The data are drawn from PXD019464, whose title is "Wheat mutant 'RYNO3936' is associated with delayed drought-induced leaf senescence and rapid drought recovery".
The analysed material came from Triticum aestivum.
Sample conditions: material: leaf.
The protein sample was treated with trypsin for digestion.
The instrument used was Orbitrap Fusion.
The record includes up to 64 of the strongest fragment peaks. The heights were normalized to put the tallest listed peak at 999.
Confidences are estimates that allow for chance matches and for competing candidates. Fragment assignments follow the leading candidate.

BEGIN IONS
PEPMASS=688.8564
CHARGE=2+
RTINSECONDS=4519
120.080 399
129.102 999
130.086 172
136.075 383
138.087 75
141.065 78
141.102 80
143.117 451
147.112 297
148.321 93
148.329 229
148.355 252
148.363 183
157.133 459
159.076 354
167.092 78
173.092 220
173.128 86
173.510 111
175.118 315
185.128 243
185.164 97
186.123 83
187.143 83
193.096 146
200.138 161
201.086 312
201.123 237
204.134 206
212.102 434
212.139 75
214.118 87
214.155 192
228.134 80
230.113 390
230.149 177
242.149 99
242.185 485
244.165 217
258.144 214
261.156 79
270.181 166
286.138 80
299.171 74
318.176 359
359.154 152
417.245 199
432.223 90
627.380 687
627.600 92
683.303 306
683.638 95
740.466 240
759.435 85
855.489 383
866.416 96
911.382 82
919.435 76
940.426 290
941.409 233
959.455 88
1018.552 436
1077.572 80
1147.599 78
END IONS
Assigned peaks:
y1 +K: 147.112
y2 +N: 261.156
y3 +G: 318.176
y4 +V: 417.245
y6 +PL: 627.380
y7 +L: 740.466
y8 +D: 855.489
y9 +Y: 1018.552
y10 +E: 1147.599
b2 +AS: 159.076
b3 +A: 230.113
b4 +E: 359.154
y1-H2O: 129.102
y1-NH3: 130.086
b2-H2O: 141.065
b3-H2O: 212.102
int(LVG): 270.181
imm. Y: 136.075
ID: ASAEYDLPLVGNK
How sure: firm, 99%
PTMs: none
Chemical formula: C61H97N15O21
Precursor mass error: -0.1 ppm
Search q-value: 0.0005
Precursor neutral mass: 1375.698 Da